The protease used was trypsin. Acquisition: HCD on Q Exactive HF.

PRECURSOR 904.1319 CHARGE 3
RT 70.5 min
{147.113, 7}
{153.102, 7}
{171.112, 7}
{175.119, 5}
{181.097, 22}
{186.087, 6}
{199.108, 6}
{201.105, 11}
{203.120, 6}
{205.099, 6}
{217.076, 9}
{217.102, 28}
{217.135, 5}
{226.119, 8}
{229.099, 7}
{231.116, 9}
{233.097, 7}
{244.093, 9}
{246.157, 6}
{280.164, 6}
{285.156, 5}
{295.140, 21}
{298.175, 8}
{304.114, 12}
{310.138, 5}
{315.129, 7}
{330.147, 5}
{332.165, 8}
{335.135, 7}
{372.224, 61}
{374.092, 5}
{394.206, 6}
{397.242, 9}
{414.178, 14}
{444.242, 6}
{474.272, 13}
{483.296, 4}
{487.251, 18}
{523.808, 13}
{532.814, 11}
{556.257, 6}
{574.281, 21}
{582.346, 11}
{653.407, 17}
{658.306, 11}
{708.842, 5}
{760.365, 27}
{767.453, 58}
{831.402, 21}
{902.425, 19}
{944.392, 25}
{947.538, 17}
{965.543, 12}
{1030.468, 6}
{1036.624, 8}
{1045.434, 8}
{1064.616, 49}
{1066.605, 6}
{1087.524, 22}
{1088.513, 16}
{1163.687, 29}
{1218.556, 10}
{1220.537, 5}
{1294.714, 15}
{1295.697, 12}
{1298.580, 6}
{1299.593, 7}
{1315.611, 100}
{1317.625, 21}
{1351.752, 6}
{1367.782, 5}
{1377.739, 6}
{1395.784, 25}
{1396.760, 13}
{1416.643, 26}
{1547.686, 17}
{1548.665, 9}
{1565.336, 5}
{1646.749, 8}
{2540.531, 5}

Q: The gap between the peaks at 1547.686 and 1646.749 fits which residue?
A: The spacing of 99.063 matches valine (V), whose residue mass is 99.068.

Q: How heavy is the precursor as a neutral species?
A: It is 2709.374 Da, since (m/z − 1.00728) × 3 gives that value.

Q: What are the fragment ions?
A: y1 +K at 147.113, y3 +PQ at 372.224, y4 +D at 487.251, y5 +S at 574.281, y6 +W at 760.365, y7 +A at 831.402, y8 +A at 902.425, y10 +GQ at 1087.524, y11 +M at 1218.556, y12 +P at 1315.611, y12 2+ at 658.306, y13 +T at 1416.643, y13 2+ at 708.842, y14 +M at 1547.686, y15 +V at 1646.749, b4 at 483.296, b6 +AV at 653.407, b7 +N at 767.453, b9 +PT at 965.543, b10 +V at 1064.616, b10 2+ at 532.814, b11 +V at 1163.687, b11 2+ at 582.346, b12 +M at 1294.714, b13 +T at 1395.784, y12-NH3 at 1298.580, b9-H2O at 947.538, b9-H2O 2+ at 474.272, b10-H2O 2+ at 523.808, a10 at 1036.624, a13 at 1367.782, int AV at 171.112, int PT-H2O at 181.097, int NA at 186.087, int PT at 199.108, int PM-CO at 201.105, int VM-CO at 203.120, int MT-CO at 205.099, int PQ at 226.119, int PM at 229.099, int VM at 231.116, int MT at 233.097, int PTV-H2O at 280.164, int VNA at 285.156, int PTV at 298.175, int MTP at 330.147, int VMT at 332.165, int PTVV at 397.242, int PMGQ at 414.178, int PMGQAA at 556.257, y12-NH3 M+1 at 1299.593

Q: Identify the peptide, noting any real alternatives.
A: IRVNAVNPTVVMTPMGQAAWSDPQK - 0.99

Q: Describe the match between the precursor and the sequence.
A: Error +0.3 ppm vs. calculated m/z 904.1316.

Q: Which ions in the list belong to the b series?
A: b4, b6, b7, b9, b10, b11, b12 and b13.

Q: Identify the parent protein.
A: L-xylulose reductase (DCXR, Q1JP75), residues 172 to 196.

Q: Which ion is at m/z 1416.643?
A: The peak at m/z 1416.643 is the ion y13, which here means the last 13 residues (TPMGQAAWSDPQK), charge 1+.